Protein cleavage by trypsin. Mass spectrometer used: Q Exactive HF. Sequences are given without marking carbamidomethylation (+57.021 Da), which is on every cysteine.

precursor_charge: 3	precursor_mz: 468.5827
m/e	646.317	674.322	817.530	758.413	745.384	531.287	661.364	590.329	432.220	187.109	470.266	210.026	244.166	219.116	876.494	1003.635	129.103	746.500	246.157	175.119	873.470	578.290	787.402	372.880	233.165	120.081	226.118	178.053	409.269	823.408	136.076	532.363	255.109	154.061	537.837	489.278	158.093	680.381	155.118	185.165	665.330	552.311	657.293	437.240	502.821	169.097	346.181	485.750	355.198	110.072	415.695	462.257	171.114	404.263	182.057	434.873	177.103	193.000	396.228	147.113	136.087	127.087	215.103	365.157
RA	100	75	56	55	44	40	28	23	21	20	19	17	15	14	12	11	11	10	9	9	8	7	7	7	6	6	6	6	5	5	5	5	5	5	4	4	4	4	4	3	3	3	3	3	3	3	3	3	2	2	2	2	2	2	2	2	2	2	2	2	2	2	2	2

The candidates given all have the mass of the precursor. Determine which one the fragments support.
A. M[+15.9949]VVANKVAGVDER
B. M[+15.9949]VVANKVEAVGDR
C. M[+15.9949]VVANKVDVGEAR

The answer is C. Matches (b and y ions) = 7 for A, 7 for B and 10 for C.

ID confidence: 99%
Annotation: y_1 at 175.12, y_2 at 246.16, y_4 at 432.22, y_5 at 531.29, y_6 at 646.32, y_7 at 745.38, y_8 at 873.47, y_8^2+ at 437.24, b_3 at 346.18, b_7 at 758.41, y_1-NH3 at 158.09, y_9-NH3^2+ at 485.75, a_2 at 219.12, int VA at 171.11, int VD-CO at 187.11, int VD at 215.10